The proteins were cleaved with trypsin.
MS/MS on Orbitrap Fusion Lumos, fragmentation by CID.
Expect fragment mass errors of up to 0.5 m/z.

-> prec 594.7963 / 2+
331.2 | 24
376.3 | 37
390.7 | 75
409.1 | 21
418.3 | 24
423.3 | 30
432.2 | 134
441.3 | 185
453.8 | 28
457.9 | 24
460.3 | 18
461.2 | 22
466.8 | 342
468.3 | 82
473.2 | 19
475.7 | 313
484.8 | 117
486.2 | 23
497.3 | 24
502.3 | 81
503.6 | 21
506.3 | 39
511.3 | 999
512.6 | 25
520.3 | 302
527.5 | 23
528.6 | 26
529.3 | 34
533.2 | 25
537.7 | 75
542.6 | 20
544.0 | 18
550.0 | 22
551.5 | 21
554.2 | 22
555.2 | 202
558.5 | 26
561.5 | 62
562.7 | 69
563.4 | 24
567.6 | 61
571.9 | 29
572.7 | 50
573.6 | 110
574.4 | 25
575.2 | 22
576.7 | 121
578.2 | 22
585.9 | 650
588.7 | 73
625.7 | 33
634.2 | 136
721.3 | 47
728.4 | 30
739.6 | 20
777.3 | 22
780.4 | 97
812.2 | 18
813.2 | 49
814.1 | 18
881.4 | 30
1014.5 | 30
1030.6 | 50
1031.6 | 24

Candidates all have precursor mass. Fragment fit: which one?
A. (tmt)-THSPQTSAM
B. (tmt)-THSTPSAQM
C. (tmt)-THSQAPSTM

A, namely (tmt)-THSPQTSAM.

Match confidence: secure
Assigned peaks: y4 = 409.1, y6 = 634.2, y7 = 721.3, b1 = 331.2, b2 = 468.3, b3 = 555.2, b5 = 780.4, b6 = 881.4, b6 2+ = 441.3, b7 2+ = 484.8, b8 2+ = 520.3, b6-H2O 2+ = 432.2, b7-H2O 2+ = 475.7, parent-H2O 2+ = 585.9